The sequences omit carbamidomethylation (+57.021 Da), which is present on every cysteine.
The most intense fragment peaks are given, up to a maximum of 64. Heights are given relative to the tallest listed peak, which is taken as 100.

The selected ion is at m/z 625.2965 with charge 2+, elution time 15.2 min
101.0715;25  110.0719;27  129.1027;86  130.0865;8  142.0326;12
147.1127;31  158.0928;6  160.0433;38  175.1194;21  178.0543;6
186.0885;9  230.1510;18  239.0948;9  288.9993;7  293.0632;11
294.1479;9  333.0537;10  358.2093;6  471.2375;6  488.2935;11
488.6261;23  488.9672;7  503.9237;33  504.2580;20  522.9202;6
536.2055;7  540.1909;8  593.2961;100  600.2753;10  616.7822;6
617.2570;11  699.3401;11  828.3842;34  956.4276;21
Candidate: GQREEVEQM[Oxidation]K
How sure: 0.99
Formula: C49H84N16O20S | Bond coverage: 7 of 9 | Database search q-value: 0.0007 | Protein: Hsp70-binding protein 1 (HSPBP1, Q9NZL4) | Position in protein: 85-94 | Order not shown by the fragments: G1-Q2, R3-E4
Labelled peaks:
imm. Q 101.0715
y1-H2O 129.1027
y1-NH3 130.0865
y1 147.1127
a2 158.0928
b2 186.0885
y2-CH4SO 230.1510
y2 294.1479
y3-CH4SO 358.2093
b4 471.2375
prec-CH4SO^2+ 593.2961
b5 600.2753
prec-NH3^2+ 616.7822
b6 699.3401
b7 828.3842
b8 956.4276

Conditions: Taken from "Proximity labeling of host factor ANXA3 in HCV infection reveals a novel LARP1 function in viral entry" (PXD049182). Protease for the digest: trypsin. Recorded with HCD fragmentation (instrument: Q Exactive).